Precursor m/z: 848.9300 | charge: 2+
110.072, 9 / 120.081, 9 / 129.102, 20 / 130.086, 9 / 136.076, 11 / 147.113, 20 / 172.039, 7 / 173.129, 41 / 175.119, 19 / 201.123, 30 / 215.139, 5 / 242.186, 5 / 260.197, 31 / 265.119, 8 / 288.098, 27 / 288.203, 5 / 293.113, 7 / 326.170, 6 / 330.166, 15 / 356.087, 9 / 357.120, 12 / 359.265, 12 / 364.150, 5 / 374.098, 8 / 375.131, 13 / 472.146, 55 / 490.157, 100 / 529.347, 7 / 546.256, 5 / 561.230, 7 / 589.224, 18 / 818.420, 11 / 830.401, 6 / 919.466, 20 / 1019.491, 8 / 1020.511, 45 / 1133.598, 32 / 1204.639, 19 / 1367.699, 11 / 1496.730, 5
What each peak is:
| m/z | ion |
|---|---|
| 147.113 | y1 |
| 260.197 | y2 |
| 1020.511 | y9 |
| 1133.598 | y10 |
| 1204.639 | y11 |
| 1367.699 | y12 |
| 330.166 | b3 |
| 129.102 | y1-H2O |
| 130.086 | y1-NH3 |
| 242.186 | y2-H2O |
| 546.256 | b5-H2O |
| 136.076 | immonium Y |
Peptide: ETVYALQDSDMIALK (prob. 90%)
Mods: none; Molecular formula: C74H121N17O26S; Species: Trichoplusia ni; Neutral mass: 1695.845 Da; Order not fixed by the main ion series: E1-V3, Q7-A13

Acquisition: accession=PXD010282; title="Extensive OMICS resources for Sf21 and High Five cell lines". The study covers Spodoptera frugiperda and Trichoplusia ni. Sample details: strain: Sf21; material: cells; extract: tryptic peptides, high pH reversed-phase prefractionated; method: MaxQuant Andromeda peak list, HCD FTMS. Peptides were generated by digestion with trypsin. Fragment m/z values are singly charged equivalents where a charge could be assigned, and as recorded otherwise.